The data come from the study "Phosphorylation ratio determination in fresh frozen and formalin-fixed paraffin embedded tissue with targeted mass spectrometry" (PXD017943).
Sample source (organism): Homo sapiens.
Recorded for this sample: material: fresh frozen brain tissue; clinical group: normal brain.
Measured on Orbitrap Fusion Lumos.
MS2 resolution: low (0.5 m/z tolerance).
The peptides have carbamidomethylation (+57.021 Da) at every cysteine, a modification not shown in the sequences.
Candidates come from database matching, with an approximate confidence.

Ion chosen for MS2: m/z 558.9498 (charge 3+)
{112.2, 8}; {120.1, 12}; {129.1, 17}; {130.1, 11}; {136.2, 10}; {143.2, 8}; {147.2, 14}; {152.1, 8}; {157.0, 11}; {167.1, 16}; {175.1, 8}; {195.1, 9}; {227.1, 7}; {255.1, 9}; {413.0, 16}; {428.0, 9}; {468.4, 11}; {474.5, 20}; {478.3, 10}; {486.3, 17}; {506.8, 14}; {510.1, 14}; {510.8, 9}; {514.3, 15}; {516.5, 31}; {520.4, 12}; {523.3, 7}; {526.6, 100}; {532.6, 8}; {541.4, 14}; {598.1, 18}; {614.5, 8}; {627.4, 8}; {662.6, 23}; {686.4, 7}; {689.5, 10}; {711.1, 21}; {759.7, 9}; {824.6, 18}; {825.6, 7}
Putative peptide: SS[+79.9663]PEIQEPIKPLEK (80%); S[+79.9663]SPEIQEPIKPLEK (15%)
Protein match: RAB11-binding protein RELCH (RELCH, Q9P260) | Organism: Homo sapiens
Peak annotations for the leading candidate: [(129.1, "y(1)-H2O"), (147.2, "y(1)"), (157.0, "b(2)-H3PO4"), (227.1, "a(2)"), (255.1, "b(2)"), (413.0, "y(7)++"), (474.5, "y(12)+++ or b(8)++"), (486.3, "y(4)"), (526.6, "p-H3PO4+++"), (541.4, "y(9)++"), (598.1, "y(10)++"), (614.5, "y(5)"), (662.6, "y(11)++"), (711.1, "y(12)++"), (824.6, "y(7)"), (825.6, "y(7) isotope")]